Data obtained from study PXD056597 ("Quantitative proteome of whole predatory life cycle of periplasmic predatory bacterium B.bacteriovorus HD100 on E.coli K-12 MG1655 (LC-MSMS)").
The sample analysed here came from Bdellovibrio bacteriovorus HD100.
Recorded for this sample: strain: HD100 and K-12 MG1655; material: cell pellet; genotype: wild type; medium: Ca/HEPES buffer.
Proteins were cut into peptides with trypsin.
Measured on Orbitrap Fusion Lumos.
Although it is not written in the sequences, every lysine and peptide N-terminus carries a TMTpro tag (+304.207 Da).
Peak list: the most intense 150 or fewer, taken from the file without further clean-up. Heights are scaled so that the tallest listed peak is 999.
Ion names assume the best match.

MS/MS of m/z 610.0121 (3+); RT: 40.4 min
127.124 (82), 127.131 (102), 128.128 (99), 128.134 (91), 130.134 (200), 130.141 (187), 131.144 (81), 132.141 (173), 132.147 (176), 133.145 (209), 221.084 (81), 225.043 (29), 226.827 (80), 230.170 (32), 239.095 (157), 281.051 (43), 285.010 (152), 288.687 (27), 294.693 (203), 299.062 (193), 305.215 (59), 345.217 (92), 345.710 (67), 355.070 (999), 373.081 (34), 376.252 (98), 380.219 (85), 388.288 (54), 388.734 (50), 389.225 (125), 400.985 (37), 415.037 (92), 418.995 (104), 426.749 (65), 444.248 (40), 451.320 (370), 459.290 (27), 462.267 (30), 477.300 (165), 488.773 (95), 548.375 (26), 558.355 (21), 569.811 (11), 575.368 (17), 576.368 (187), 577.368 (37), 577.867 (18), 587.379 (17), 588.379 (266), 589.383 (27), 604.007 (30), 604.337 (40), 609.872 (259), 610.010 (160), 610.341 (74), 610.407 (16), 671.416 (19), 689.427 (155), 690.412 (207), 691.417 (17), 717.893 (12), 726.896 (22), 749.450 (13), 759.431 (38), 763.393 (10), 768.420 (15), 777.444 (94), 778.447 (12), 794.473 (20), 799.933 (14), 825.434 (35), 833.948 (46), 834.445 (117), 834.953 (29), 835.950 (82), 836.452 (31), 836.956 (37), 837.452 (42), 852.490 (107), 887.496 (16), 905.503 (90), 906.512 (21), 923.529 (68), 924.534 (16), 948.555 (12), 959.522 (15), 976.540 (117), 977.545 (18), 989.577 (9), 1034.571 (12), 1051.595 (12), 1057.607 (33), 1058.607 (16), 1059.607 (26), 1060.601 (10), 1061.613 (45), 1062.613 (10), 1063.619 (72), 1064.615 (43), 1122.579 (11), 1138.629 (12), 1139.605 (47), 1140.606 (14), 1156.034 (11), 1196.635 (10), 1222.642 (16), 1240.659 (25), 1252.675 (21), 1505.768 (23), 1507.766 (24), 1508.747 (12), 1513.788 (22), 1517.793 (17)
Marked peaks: 451.32 = y1, 588.38 = y2, 294.69 = y2++, 689.43 = y3, 345.22 = y3++, 852.49 = y4, 426.75 = y4++, 923.53 = y5, 462.27 = y5++, 1051.60 = y6, 1138.63 = y7, 569.81 = y7++, 726.90 = y10++, 376.25 = b1, 477.30 = b2, 576.37 = b3, 690.41 = b4, 777.44 = b5, 905.50 = b6, 976.54 = b7, 1139.61 = b8, 1240.66 = b9, 671.42 = y3-H2O, 717.89 = y10-H2O++, 459.29 = b2-H2O, 558.36 = b3-H2O, 759.43 = b5-H2O, 887.50 = b6-H2O, 1122.58 = b8-NH3, 1222.64 = b9-H2O, 548.38 = a3, 749.45 = a5, 604.01 = prec-H2O+++, 604.34 = prec-NH3+++, 610.01 = prec+++, 305.22 = intact tag, 127.12 = reporter ion, 127.13 = reporter ion, 128.13 = reporter ion, 128.13 = reporter ion, 130.13 = reporter ion, 130.14 = reporter ion, 131.14 = reporter ion, 132.14 = reporter ion, 132.15 = reporter ion, 133.15 = reporter ion, 577.37 = b3 isotope, 589.38 = y2 isotope, 610.34 = prec+++ isotope, 691.42 = b4 isotope, 778.45 = b5 isotope, 906.51 = b6 isotope, 924.53 = y5 isotope, 977.55 = b7 isotope, 1140.61 = b8 isotope
Best match: ATVNSQAYTHK
Probability: 0.99
Monoisotopic mass: 1827.0136 Da | Error: +0.5 ppm | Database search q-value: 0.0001